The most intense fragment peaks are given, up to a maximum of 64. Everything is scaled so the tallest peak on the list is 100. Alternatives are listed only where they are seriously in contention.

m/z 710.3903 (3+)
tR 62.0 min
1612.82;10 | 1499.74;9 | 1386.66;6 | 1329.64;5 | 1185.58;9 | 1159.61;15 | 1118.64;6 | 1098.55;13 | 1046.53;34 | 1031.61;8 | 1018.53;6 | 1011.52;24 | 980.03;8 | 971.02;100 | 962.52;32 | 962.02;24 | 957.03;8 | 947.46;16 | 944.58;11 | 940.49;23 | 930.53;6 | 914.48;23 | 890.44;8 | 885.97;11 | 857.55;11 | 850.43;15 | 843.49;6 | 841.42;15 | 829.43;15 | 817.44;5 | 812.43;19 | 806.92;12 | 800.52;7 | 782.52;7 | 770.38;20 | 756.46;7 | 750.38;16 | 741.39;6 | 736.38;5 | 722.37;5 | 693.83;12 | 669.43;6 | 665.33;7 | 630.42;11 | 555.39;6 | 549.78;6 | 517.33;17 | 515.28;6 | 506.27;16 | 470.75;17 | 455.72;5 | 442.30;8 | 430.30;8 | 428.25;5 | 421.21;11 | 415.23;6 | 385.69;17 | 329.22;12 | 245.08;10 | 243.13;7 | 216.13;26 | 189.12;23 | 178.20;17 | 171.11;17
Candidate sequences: {"AVPRTESAQASSSGGLLSKLLG": 0.99}
PTMs: none
Formula: C90H157N27O32
Calculated monoisotopic mass: 2128.1488 Da
Error: +0.1 ppm
Explained intensity: 69%
Cleavages seen: 15 of 21
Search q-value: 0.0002
Order not fixed by the main ion series: A1-V2, P3-S7, L21-G22
Labelled peaks: 171.11 = b2 | 189.12 = y2 | 216.13 = int(SK) | 329.22 = int(LSK) | 430.30 = y4 | 442.30 = int(LLSK) | 470.75 = b9++ | 506.27 = b10++ | 517.33 = y5 | 549.78 = b11++ | 630.42 = y6 | 665.33 = b14++ | 693.83 = b15++ | 741.39 = b7 | 750.38 = b16++ | 782.52 = y8-H2O | 800.52 = y8 | 806.92 = b17++ | 812.43 = b8 | 841.42 = b18-H2O++ | 850.43 = b18++ | 857.55 = y9 | 914.48 = b19++ | 940.49 = b9 | 944.58 = y10 | 962.02 = b20-H2O++ | 962.52 = b20-H2O++ M+1 | 971.02 = b20++ | 980.03 = y20++ | 1011.52 = b10 | 1031.61 = y11 | 1098.55 = b11 | 1118.64 = y12 | 1185.58 = b12 | 1329.64 = b14 | 1386.66 = b15 | 1499.74 = b16 | 1612.82 = b17

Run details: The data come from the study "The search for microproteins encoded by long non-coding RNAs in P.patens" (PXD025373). Origin (species): Physcomitrium patens. Endogenous peptide extraction as described previously; LC-MS/MS on a Q Exactive HF. Sample conditions: material: gametophore; extract: endogenous peptides. Was there a digestion step? No, the peptides were measured without protease treatment. Instrument used: Q Exactive HF. Fragmentation used: HCD.